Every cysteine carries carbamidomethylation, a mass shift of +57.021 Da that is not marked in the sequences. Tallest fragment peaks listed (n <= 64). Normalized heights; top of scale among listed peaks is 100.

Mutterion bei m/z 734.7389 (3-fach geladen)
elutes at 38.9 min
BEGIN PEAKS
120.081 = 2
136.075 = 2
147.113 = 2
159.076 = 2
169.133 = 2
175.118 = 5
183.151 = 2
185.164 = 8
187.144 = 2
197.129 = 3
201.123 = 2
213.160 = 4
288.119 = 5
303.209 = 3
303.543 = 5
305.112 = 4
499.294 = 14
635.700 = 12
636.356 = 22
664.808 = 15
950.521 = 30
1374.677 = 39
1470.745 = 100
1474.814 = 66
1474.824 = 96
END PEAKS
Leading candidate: VLTGEVEPVAGTVWKHPNLR
Certainty: 0.90
Modifications: none
Mass error: -0.4 ppm
Matched intensity: 43%
Protein: Elongation factor 3 (CHLRE_04g222700v5, A8ISZ1)
Fragment assignments: 159.076 (internal-TG) | 169.133 (internal-PV-CO) | 175.118 (y1) | 185.164 (a2) | 197.129 (internal-PV) | 201.123 (internal-TV) | 213.160 (b2) | 288.119 (internal-TGE) | 499.294 (y4) | 636.356 (y5) | 950.521 (y7) | 1474.824 (y13)

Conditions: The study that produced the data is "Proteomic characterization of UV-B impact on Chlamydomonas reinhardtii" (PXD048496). The sample was prepared from Chlamydomonas reinhardtii. Sample details: material: cells, membrane-enriched pellet; treatment: control (UV-B blocked); time: 16 h; medium: High Salt Medium. Digested with trypsin. The peptides were measured on Q Exactive HF.